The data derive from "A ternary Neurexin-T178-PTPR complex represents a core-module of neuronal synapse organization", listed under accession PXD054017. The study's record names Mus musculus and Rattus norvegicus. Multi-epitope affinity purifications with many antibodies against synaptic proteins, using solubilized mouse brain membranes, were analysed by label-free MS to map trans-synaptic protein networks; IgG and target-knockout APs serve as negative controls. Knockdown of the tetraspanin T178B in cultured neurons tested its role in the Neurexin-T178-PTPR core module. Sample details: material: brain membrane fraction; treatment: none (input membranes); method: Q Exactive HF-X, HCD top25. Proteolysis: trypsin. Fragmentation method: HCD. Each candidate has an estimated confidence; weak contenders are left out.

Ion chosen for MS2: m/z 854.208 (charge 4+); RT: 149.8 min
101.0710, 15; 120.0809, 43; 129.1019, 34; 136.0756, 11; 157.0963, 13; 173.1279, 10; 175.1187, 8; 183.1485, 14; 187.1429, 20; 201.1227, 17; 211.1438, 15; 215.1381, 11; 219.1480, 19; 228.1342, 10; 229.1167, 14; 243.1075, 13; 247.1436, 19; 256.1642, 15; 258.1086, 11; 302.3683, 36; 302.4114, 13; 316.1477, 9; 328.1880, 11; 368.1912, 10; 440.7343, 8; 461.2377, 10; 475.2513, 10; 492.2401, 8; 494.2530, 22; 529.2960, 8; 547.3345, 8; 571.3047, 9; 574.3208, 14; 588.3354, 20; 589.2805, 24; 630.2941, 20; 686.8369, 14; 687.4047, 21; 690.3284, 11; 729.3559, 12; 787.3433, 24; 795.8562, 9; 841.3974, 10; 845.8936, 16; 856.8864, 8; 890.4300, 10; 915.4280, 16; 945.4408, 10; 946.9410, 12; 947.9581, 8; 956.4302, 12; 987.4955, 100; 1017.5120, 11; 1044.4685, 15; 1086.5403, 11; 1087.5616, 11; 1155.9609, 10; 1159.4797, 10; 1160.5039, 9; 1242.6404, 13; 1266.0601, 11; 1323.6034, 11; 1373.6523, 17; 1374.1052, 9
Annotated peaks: 589.28 y5; 690.33 y6 +T; 987.50 y9 +PLS; 494.25 y9^2+; 247.14 b2 +VF; 461.24 b4 +VD; 574.32 b5 +L; 687.40 b6 +L; 129.10 y1-18; 219.15 a2; 256.16 internal GVV; 328.19 internal VDL; 368.19 internal PAAQ; 475.25 internal FVDL; 101.07 Imm-Q; 120.08 Imm-F
Proposed peptide: VFVDLLPAAQC(+57.02)TQFINQLLGVVPLSTPTEDK, very likely, 90%
PTMs: carbamidomethylation on C11; Formula: C155H249N37O47S; Bonds covered: 7 of 30; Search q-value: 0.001; Measured neutral mass: 3412.803 Da; Stretches of unproven order: V1-F2, V3-D4, P7-V22, P23-S25, P27-K31